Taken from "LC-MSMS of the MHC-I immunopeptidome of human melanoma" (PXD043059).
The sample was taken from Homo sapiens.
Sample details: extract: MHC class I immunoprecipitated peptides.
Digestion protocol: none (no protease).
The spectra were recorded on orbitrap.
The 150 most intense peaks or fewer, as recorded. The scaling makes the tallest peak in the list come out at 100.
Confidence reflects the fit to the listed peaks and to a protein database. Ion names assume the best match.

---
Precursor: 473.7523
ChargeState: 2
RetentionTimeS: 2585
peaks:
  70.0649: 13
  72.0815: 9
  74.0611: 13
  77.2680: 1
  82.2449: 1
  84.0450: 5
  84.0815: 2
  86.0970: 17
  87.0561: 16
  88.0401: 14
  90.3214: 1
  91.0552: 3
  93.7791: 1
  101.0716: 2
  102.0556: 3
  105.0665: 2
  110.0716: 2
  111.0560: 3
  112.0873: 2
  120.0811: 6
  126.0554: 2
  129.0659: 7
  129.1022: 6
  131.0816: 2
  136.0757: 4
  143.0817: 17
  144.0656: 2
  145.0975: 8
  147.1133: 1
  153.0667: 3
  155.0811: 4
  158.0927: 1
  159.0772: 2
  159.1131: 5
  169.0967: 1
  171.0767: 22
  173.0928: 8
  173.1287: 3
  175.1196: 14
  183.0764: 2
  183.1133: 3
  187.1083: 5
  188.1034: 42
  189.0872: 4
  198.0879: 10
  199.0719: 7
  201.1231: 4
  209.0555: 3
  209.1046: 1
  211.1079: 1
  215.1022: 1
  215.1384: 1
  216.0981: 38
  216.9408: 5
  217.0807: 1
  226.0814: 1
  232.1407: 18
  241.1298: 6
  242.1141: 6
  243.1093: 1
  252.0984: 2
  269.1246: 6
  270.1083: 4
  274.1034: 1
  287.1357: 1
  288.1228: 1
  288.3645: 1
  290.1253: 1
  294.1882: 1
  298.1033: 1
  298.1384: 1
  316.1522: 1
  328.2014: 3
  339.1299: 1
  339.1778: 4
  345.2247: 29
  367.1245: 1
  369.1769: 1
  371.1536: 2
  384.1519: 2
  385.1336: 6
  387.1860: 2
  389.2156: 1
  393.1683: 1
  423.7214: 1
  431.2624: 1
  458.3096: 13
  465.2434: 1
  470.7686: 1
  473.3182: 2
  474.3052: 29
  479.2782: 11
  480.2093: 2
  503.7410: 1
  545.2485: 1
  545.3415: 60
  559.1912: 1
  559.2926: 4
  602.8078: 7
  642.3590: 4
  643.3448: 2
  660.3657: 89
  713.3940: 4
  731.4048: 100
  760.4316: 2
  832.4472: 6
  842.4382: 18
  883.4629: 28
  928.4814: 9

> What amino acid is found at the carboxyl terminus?
That is arginine (R).

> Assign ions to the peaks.
74.06 [immonium T], 86.10 [immonium L/I], 87.06 [a1], 88.04 [immonium D], 112.09 [immonium R-NH3], 145.10 [int(TA-CO)], 155.08 [int(TA-H2O)], 158.09 [y1-NH3], 173.09 [int(TA)], 173.13 [int(SL-CO)], 175.12 [y1], 183.11 [int(SL-H2O)], 188.10 [a2], 198.09 [b2-H2O], 199.07 [b2-NH3], 201.12 [int(SL)], 216.10 [b2], 232.14 [y2], 269.12 [b3-H2O], 270.11 [b3-NH3], 274.10 [int(ADS)], 287.14 [b3], 298.14 [int(DSL-H2O)], 316.15 [int(DSL)], 328.20 [y3-NH3], 345.22 [y3], 384.15 [b4-H2O], 385.13 [b4-NH3], 387.19 [int(ADSL)], 458.31 [y4], 465.24 [precursor-NH3²⁺], 545.34 [y5], 642.36 [y6-H2O], 643.34 [y6-NH3], 660.37 [y6], 713.39 [y7-H2O], 731.40 [y7], 832.45 [y8]

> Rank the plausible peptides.
NTADSLIGR
Assignment confidence: 99%
Competing matches: none

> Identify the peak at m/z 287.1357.
The peak at m/z 287.1357 belongs to b3, i.e. the first 3 residues (NTA), charge 1+.

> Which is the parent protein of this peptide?
Protein FAM135A (FAM135A, Q9P2D6), residues 1481 to 1489.

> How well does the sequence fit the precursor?
Compared with the calculated m/z (473.7513), the error amounts to +2.2 ppm.